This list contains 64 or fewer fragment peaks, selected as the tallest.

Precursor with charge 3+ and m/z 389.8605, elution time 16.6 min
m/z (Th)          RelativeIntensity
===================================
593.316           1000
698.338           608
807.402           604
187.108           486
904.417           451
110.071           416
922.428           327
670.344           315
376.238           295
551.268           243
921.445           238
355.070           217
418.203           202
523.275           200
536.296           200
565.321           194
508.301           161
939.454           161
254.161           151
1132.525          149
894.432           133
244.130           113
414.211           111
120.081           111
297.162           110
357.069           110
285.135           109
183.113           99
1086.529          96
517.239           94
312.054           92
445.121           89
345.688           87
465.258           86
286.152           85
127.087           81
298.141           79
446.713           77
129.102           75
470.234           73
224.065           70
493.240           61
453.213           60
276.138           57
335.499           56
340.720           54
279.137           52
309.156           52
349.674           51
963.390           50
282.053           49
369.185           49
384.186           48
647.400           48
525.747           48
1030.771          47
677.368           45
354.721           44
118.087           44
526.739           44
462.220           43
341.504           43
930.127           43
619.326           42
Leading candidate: REQHFHSQV, probability 99%
Chemical formula: C50H74N18O15
Calculated monoisotopic mass: 1166.5581 Da
Precursor error: +1.3 ppm
Taxon: Homo sapiens
Residues whose order the peaks leave open: R1-E2
Ion assignments: 698.338: b5 | 904.417: b7-H2O | 110.071: immonium H | 922.428: b7 | 670.344: a5 | 551.268: b4 | 418.203: b6²⁺ | 523.275: a4 | 894.432: a7 | 414.211: b3 | 120.081: immonium F | 517.239: b8-NH3²⁺ | 286.152: b2 | 470.234: y4 | 453.213: y4-NH3 | 276.138: b4²⁺ | 309.156: y5²⁺ | 349.674: b5²⁺ | 384.186: precursor-NH3³⁺ | 525.747: b8²⁺ | 118.087: y1

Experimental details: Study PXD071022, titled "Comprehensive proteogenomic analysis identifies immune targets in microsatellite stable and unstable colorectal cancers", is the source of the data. Sample species: Homo sapiens. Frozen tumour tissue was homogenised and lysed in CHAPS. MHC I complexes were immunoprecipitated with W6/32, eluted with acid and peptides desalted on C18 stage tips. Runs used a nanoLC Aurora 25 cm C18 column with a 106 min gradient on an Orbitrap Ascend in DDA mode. Prep note: protease digestion skipped. Note that the instrument was Orbitrap Ascend.